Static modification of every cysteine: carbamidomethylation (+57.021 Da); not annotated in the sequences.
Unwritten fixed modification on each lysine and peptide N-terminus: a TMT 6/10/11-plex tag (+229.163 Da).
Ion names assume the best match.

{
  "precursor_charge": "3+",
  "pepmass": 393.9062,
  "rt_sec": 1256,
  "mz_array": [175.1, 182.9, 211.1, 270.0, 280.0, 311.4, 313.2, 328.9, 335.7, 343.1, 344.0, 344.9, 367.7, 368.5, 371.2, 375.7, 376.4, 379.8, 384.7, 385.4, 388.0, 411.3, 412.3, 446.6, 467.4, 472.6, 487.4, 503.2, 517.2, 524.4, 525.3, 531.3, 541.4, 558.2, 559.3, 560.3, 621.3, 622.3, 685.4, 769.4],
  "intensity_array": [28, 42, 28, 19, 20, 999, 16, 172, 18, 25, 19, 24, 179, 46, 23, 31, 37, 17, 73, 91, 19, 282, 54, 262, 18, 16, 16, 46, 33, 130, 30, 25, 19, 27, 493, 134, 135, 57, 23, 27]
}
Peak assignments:
175.1,y1
311.4,y5 2+
328.9,b4 2+
367.7,y6 2+
376.4,b5-H2O 2+
385.4,b5 2+
411.3,y3
412.3,y3 13C
524.4,y4
525.3,y4 13C
531.3,a3
559.3,b3
560.3,b3 13C
621.3,y5
622.3,y5 13C
769.4,b5
Call: SELPIVHR 0.99
Modified residues: only the fixed ones
Chemical formula: C50[13C]4H91N14[15N]O14
Calculated monoisotopic mass: 1178.6974 Da
Mass error: -0.6 ppm
Explained intensity: 77%
Backbone bonds with an ion: 5 of 7
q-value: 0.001

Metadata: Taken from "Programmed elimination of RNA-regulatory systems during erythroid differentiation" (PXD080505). Species in the dataset: Homo sapiens and Mus musculus. Sample conditions: material: sorted blood reticulocytes; method: TMT multiplexed, SPS-MS3 with FAIMS; fraction: BPRP fraction 07. Proteins were subjected to digestion with trypsin. MS/MS fragmentation: CID. Fragment masses are of low resolution, good to about 0.5 m/z.